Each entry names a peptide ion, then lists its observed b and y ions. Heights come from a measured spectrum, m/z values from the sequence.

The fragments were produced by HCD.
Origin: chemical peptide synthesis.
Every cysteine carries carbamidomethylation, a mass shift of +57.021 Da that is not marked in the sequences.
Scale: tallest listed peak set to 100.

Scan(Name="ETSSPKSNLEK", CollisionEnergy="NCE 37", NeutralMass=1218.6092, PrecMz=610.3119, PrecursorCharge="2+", peaks={
    147.113: (100, "y1"),
    231.098: (39, "b2"),
    276.155: (36, "y2"),
    389.239: (17, "y3"),
    408.235: (38, "y7++"),
    451.751: (21, "y8++"),
    590.314: (53, "y5"),
    815.462: (79, "y7"),
    831.384: (20, "b8"),
    902.494: (30, "y8"),
    989.526: (31, "y9")
})

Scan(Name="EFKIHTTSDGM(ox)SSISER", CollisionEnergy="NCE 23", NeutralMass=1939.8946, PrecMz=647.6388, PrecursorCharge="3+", peaks={
    175.119: (10, "y1"),
    277.118: (9, "b2"),
    304.162: (3, "y2"),
    391.194: (38, "y3"),
    413.192: (14, "y7++"),
    429.229: (10, "b7++"),
    441.703: (9, "y8++"),
    472.745: (5, "b8++"),
    499.216: (10, "y9++"),
    504.278: (27, "y4"),
    518.297: (5, "b4"),
    530.259: (40, "b9++"),
    542.732: (19, "y10++"),
    558.770: (10, "b10++"),
    591.310: (54, "y5"),
    593.256: (12, "y11++"),
    632.287: (31, "b11++"),
    643.780: (39, "y12++"),
    655.356: (19, "b5"),
    675.803: (14, "b12++"),
    678.342: (100, "y6"),
    712.310: (36, "y13++"),
    719.319: (11, "b13++"),
    768.852: (16, "y14++"),
    775.861: (4, "b14++"),
    825.377: (15, "y7"),
    832.899: (41, "y15++"),
    857.452: (5, "b7"),
    882.399: (43, "y8"),
    883.899: (3, "b16++"),
    997.425: (16, "y9"),
    1059.510: (6, "b9"),
    1084.458: (20, "y10"),
    1116.532: (4, "b10"),
    1185.505: (3, "y11")
})

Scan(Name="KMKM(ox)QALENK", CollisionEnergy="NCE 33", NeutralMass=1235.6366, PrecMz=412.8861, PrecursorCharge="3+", peaks={
    147.113: (55, "y1"),
    260.143: (39, "b2"),
    261.156: (100, "y2"),
    390.198: (39, "y3"),
    503.282: (70, "y4"),
    574.320: (53, "y5")
})

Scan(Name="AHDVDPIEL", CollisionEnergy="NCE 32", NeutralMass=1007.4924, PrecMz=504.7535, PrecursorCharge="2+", peaks={
    132.102: (34, "y1"),
    209.103: (20, "b2"),
    212.103: (1, "b4++"),
    261.145: (7, "y2"),
    269.616: (3, "b5++"),
    318.143: (9, "b6++"),
    324.130: (22, "b3"),
    374.229: (1, "y3"),
    374.685: (1, "b7++"),
    423.199: (18, "b4"),
    439.206: (1, "b8++"),
    471.281: (1, "y4"),
    538.226: (100, "b5"),
    635.278: (56, "b6"),
    748.362: (32, "b7"),
    877.405: (10, "b8")
})

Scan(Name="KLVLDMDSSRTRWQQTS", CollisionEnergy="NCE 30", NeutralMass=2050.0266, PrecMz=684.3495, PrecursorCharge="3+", peaks={
    106.050: (2, "y1"),
    207.098: (2, "y2"),
    242.186: (6, "b2"),
    341.255: (5, "b3"),
    454.339: (2, "b4"),
    569.366: (2, "b5"),
    575.292: (2, "y9++"),
    618.808: (24, "y10++"),
    676.321: (4, "y11++"),
    741.841: (26, "y12++"),
    799.355: (23, "y13++"),
    815.433: (3, "b7"),
    855.897: (45, "y14++"),
    905.431: (100, "y15++"),
    906.443: (17, "y7"),
    961.973: (68, "y16++")
})

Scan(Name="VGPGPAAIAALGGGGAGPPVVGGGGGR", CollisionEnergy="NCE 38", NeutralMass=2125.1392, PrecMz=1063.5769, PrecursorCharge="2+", peaks={
    157.097: (2, "b2"),
    175.119: (15, "y1"),
    254.150: (4, "b3"),
    289.162: (3, "y3"),
    311.171: (13, "b4"),
    346.183: (7, "y4"),
    403.205: (7, "y5"),
    460.226: (32, "y6"),
    550.298: (12, "b7"),
    559.295: (26, "y7"),
    663.382: (8, "b8"),
    734.420: (3, "b9"),
    755.416: (10, "y9"),
    805.457: (4, "b10"),
    852.469: (31, "y10"),
    909.490: (21, "y11"),
    980.527: (12, "y12"),
    1037.549: (12, "y13"),
    1094.570: (16, "y14"),
    1151.592: (26, "y15"),
    1208.613: (100, "y16"),
    1321.697: (47, "y17"),
    1392.734: (56, "y18"),
    1463.771: (84, "y19"),
    1576.855: (43, "y20"),
    1647.893: (16, "y21"),
    1815.982: (4, "y23")
})

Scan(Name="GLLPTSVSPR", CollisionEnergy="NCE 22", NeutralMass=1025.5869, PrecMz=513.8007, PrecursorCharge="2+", peaks={
    171.113: (10, "b2"),
    175.119: (1, "y1"),
    272.172: (1, "y2"),
    284.197: (19, "b3"),
    323.680: (1, "y6++"),
    359.204: (3, "y3"),
    372.206: (100, "y7++"),
    381.250: (1, "b4"),
    428.748: (25, "y8++"),
    458.272: (2, "y4"),
    482.297: (1, "b5"),
    545.304: (3, "y5"),
    569.329: (1, "b6"),
    646.352: (3, "y6"),
    668.398: (1, "b7"),
    743.405: (56, "y7"),
    755.430: (1, "b8"),
    856.489: (2, "y8")
})

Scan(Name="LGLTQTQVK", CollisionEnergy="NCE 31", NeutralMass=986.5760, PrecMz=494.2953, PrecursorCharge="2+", peaks={
    147.113: (73, "y1"),
    171.113: (48, "b2"),
    246.181: (6, "y2"),
    284.197: (10, "b3"),
    352.701: (8, "y6++"),
    374.240: (6, "y3"),
    385.245: (5, "b4"),
    409.243: (7, "y7++"),
    475.287: (34, "y4"),
    603.346: (39, "y5"),
    704.394: (100, "y6"),
    817.478: (27, "y7"),
    874.499: (76, "y8")
})

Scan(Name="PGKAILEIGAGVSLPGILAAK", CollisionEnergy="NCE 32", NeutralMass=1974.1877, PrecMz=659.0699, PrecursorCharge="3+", peaks={
    147.113: (4, "y1"),
    155.081: (3, "b2"),
    218.150: (4, "y2"),
    283.176: (5, "b3"),
    289.187: (8, "y3"),
    335.218: (27, "y7++"),
    354.214: (2, "b4"),
    391.760: (2, "y8++"),
    402.271: (10, "y4"),
    411.758: (1, "b8++"),
    440.269: (2, "b9++"),
    467.298: (3, "b5"),
    475.787: (3, "b10++"),
    504.298: (9, "b11++"),
    515.355: (1, "y5"),
    553.832: (1, "b12++"),
    572.377: (6, "y6"),
    580.382: (3, "b6"),
    597.348: (5, "b13++"),
    669.429: (100, "y7"),
    709.424: (11, "b7"),
    782.513: (11, "y8"),
    822.508: (6, "b8"),
    869.545: (46, "y9"),
    879.530: (6, "b9"),
    968.614: (3, "y10"),
    1007.588: (24, "b11"),
    1025.635: (9, "y11"),
    1096.672: (2, "y12"),
    1106.657: (3, "b12"),
    1153.694: (3, "y13"),
    1193.689: (2, "b13"),
    1306.773: (1, "b14")
})

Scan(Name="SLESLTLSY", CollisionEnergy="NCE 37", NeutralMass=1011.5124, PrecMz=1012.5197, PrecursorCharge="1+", peaks={
    182.081: (8, "y1"),
    201.123: (100, "b2"),
    269.113: (17, "y2"),
    330.166: (40, "b3"),
    417.198: (15, "b4"),
    631.330: (4, "b6")
})

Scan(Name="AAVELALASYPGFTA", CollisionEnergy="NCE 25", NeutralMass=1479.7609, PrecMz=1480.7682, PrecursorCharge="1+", peaks={
    371.193: (4, "b4"),
    484.277: (24, "b5"),
    492.245: (80, "y5"),
    555.314: (54, "b6"),
    655.309: (39, "y6"),
    668.398: (92, "b7"),
    739.435: (100, "b8"),
    813.378: (8, "y8"),
    826.467: (33, "b9"),
    926.462: (7, "y9"),
    989.530: (12, "b10")
})

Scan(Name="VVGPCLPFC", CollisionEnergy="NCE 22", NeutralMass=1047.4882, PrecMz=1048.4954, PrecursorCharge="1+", peaks={
    423.170: (32, "y3"),
    536.254: (7, "y4"),
    626.333: (100, "b6"),
    723.386: (8, "b7"),
    793.337: (22, "y6"),
    850.359: (49, "y7"),
    870.454: (21, "b8")
})

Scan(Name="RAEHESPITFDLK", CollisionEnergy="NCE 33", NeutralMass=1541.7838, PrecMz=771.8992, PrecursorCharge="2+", peaks={
    147.113: (65, "y1"),
    260.197: (100, "y2"),
    355.664: (22, "b6++"),
    357.188: (18, "b3"),
    375.224: (33, "y3"),
    404.191: (23, "b7++"),
    460.733: (27, "b8++"),
    494.247: (14, "b4"),
    511.257: (15, "b9++"),
    522.292: (17, "y4"),
    642.304: (77, "b11++"),
    698.846: (3, "b12++"),
    710.322: (49, "b6"),
    833.477: (6, "y7"),
    920.458: (35, "b8"),
    1021.506: (11, "b9"),
    1168.575: (11, "b10"),
    1283.601: (97, "b11"),
    1396.686: (5, "b12")
})